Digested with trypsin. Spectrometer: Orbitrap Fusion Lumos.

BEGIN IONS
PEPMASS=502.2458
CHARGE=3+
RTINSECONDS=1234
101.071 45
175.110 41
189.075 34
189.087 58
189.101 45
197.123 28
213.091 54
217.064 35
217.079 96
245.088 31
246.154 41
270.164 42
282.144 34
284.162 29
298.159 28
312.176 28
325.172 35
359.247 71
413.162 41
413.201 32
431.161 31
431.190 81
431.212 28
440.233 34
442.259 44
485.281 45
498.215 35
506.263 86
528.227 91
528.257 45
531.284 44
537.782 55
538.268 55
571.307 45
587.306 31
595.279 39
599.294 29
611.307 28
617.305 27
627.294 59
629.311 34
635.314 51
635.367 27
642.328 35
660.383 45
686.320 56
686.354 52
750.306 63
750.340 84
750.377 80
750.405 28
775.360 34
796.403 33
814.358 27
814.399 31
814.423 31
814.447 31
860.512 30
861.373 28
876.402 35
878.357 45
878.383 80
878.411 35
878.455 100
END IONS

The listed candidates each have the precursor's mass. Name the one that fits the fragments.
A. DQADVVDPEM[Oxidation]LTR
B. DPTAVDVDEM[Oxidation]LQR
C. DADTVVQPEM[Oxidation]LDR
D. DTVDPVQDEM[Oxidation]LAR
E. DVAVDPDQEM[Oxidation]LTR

DTVDPVQDEM[Oxidation]LAR, choice D.

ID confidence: 0.99
Assignments: y2 +AR at 246.154, y3 +L at 359.247, y4 +M[Oxidation] at 506.263, y5 +E at 635.314, y6 +D at 750.340, y7 +Q at 878.411, y9²⁺ +PV at 537.782, y10²⁺ +D at 595.279, b2 +DT at 217.079, b4 +VD at 431.190, b5 +P at 528.227, b6 +V at 627.294, y5-H2O at 617.305, y7-CH4SO at 814.399, y7-NH3 at 861.373, y12-H2O²⁺ at 686.320, b4-H2O at 413.162, a2 at 189.087, a6 at 599.294, TVDP internal at 413.201, Q immonium at 101.071